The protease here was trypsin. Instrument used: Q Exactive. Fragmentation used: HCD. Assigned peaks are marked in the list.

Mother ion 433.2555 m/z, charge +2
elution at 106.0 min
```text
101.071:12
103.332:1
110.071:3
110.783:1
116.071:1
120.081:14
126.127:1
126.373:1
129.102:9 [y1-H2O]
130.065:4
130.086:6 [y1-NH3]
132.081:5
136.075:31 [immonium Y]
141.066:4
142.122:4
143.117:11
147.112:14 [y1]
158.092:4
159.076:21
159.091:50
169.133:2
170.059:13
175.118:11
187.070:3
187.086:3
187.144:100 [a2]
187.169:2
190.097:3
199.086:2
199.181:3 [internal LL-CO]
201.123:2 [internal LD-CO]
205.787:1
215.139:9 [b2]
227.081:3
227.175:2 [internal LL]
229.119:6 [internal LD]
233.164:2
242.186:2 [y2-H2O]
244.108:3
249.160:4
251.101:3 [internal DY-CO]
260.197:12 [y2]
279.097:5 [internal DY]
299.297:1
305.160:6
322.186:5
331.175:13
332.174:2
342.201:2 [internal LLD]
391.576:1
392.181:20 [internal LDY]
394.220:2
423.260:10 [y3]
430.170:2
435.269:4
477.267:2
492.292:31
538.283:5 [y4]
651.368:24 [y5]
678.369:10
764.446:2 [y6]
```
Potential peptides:
1. TLLDYLK, probability 0.75
2. TIIDYLK, probability 0.10
3. TIIDYIK, probability 0.10
These differ only by I and L, which have the same mass.
Observed mass: 864.496 Da
Probable second peptide in the scan: DAWGIFR (2+), giving y1 175.118, b2 187.070, y2 322.186, b4 430.170, y3 435.269, y4 492.292, y5 678.369